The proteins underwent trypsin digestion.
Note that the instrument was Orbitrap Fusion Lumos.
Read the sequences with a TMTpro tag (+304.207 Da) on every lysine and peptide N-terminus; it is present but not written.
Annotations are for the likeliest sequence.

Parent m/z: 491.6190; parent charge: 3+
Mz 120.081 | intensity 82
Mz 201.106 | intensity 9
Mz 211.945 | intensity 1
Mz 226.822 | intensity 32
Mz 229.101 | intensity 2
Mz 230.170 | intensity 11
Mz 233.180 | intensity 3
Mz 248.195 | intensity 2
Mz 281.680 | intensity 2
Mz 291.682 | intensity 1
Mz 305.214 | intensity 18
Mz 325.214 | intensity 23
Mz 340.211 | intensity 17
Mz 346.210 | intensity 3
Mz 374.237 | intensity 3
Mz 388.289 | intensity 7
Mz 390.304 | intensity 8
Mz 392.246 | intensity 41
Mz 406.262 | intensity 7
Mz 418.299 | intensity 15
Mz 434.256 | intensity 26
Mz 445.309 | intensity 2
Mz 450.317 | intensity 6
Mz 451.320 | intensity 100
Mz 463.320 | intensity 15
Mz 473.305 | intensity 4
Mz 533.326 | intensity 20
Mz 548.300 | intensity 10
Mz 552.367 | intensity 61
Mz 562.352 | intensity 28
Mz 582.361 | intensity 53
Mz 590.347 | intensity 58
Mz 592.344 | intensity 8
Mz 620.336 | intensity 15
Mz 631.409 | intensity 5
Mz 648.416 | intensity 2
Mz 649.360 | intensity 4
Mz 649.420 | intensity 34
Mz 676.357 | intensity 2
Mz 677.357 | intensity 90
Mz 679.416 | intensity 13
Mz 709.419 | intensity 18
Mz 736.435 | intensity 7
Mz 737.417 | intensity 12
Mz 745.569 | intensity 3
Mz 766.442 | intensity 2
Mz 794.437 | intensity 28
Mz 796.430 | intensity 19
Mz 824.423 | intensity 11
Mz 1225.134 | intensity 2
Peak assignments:
120.081 → immonium F
201.106 → PM-CO internal
229.101 → PM internal
291.682 → y2++
305.214 → cleaved tag
340.211 → y3++
390.304 → a1
418.299 → b1
451.320 → y1
533.326 → b2
562.352 → a3
582.361 → y2
590.347 → b3
679.416 → y3
709.419 → a4
736.435 → y4
737.417 → b4
766.442 → a5
794.437 → b5
Best match: IDGFGPMK
Est. probability: 0.99
Modifications: only the fixed ones
Formula: C55[13C]14H111N11[15N]4O17S
Error: -0.2 ppm
Explained intensity: 52%
Neutral mass: 1471.835 Da
Residues whose order the peaks leave open: none